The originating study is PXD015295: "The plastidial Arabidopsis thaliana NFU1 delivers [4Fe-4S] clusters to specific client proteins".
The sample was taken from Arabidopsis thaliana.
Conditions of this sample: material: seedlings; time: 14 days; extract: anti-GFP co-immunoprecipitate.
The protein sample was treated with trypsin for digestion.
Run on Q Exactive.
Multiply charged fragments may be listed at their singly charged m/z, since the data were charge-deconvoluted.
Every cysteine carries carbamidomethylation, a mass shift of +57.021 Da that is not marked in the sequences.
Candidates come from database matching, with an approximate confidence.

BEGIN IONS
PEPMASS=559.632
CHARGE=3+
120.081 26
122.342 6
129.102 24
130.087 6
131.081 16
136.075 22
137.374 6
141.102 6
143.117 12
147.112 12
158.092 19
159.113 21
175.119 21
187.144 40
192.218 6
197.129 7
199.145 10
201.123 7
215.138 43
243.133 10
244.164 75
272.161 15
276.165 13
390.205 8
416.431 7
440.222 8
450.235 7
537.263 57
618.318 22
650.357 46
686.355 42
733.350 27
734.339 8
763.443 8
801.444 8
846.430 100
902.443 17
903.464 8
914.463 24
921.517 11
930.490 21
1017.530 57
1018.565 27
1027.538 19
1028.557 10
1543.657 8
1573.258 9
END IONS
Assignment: TELRADVELISSSTR, confident
PTMs: none
Molecular formula: C69H121N21O27
Matched intensity: 26%
Bond coverage: 7 of 14
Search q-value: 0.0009
Order not fixed by the main ion series: T1-D6, V7-E8
Assigned peaks: 158.09 is y1-NH3, 175.12 is y1, 276.17 is y2, 450.24 is y4, 537.26 is y5, 650.36 is y6, 686.36 is b6, 763.44 is y7, 914.46 is b8, 1027.54 is b9